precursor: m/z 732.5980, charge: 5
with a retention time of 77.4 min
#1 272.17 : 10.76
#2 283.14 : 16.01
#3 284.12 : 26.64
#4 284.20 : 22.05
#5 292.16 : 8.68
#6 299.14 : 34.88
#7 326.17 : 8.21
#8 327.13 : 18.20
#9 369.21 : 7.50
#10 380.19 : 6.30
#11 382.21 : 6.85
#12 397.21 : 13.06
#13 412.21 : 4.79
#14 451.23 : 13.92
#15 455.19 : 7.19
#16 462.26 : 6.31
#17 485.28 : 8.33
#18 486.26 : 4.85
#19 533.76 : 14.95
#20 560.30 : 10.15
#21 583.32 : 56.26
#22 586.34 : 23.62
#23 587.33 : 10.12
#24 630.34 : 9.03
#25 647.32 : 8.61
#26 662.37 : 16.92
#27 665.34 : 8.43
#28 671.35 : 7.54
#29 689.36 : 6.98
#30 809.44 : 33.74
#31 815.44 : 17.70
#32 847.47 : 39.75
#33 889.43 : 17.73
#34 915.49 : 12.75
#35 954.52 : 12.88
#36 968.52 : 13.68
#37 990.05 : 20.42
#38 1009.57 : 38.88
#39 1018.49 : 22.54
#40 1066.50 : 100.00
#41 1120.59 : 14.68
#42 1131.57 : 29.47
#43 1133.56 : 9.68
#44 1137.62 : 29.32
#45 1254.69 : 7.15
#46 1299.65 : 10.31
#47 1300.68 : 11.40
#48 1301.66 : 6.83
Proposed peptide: LEMSGSKEVGIPAPNAVATLPDNIKFVTPVPGPQGK 60%
Measured neutral mass: 3657.954 Da
Identified fragments: 486.26 (y5), 583.32 (y6), 292.16 (y6^2), 847.47 (y16^2), 954.52 (y18^2), 990.05 (y19^2), 1018.49 (b10), 1131.57 (b11), 1299.65 (b13), 412.21 (y4-NH3), 915.49 (prec^4), 283.14 (internal APN), 326.17 (internal LPD), 327.13 (internal PDN), 380.19 (internal PAPN), 382.21 (internal PNAV), 451.23 (internal PAPNA)

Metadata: Taxon: Mus musculus. Recorded for this sample: material: nuclear extract; extract: GFP-trap immunoprecipitate. The proteins had been digested by trypsin. Tandem mass spectra were obtained on Q Exactive HF-X by means of HCD fragmentation.